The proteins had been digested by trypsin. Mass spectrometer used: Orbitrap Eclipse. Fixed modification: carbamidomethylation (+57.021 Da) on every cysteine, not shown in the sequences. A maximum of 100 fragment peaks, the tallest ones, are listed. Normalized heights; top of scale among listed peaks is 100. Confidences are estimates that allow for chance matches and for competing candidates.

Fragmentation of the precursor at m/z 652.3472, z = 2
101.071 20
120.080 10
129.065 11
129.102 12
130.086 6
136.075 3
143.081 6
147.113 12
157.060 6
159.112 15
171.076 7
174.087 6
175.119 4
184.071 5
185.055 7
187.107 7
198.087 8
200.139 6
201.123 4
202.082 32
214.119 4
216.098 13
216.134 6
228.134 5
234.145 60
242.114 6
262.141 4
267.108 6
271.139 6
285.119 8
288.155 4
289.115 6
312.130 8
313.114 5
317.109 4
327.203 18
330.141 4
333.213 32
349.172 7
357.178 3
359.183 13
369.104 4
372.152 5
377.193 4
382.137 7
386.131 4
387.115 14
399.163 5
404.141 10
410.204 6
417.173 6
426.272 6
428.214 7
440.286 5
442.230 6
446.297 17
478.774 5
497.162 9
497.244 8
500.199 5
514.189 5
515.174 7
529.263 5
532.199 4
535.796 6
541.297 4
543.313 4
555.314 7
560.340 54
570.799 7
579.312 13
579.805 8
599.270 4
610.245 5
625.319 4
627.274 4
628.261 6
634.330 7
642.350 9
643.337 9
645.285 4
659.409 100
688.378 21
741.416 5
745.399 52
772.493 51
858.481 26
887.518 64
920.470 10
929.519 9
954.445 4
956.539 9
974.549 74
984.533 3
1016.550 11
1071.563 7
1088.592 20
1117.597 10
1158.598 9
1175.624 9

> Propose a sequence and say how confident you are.
* GASNSDIVNLVSK, probability 0.99

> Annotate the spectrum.
147.113 is y1 +K, 234.145 is y2 +S, 333.213 is y3 +V, 446.297 is y4 +L, 560.340 is y5 +N, 659.409 is y6 +V, 772.493 is y7 +I, 887.518 is y8 +D, 974.549 is y9 +S, 1088.592 is y10 +N, 1175.624 is y11 +S, 129.065 is b2 +GA, 216.098 is b3 +S, 330.141 is b4 +N, 417.173 is b5 +S, 532.199 is b6 +D, 645.285 is b7 +I, 129.102 is y1-H2O, 130.086 is y1-NH3, 216.134 is y2-H2O, 543.313 is y5-NH3, 956.539 is y9-H2O, 478.774 is y9-H2O 2+, 1071.563 is y10-NH3, 535.796 is y10-H2O 2+, 1158.598 is y11-NH3, 579.312 is y11-H2O 2+, 579.805 is y11-NH3 2+, 198.087 is b3-H2O, 312.130 is b4-H2O, 313.114 is b4-NH3, 399.163 is b5-H2O, 514.189 is b6-H2O, 515.174 is b6-NH3, 627.274 is b7-H2O, 628.261 is b7-NH3, 954.445 is b10-NH3, 101.071 is a2, 643.337 is parent-H2O 2+, 159.112 is int(VS-CO), 174.087 is int(SN-CO), 184.071 is int(SN-H2O), 187.107 is int(VS), 200.139 is int(NL-CO), 202.082 is int(SN), 214.119 is int(VN), 228.134 is int(NL), 289.115 is int(SNS), 317.109 is int(NSD), 327.203 is int(IVN), 404.141 is int(SNSD), 426.272 is int(VNLV), 440.286 is int(IVNL), 442.230 is int(DIVN)

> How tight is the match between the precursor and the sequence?
Theoretical m/z 652.3462; mass error +1.5 ppm.

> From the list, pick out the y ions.
y1, y2, y3, y4, y5, y6, y7, y8, y9, y10 and y11.

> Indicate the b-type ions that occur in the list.
b2, b3, b4, b5, b6 and b7.

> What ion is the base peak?
The signal at m/z 659.409 is annotated y6: the last 6 residues (VNLVSK), charge 1+.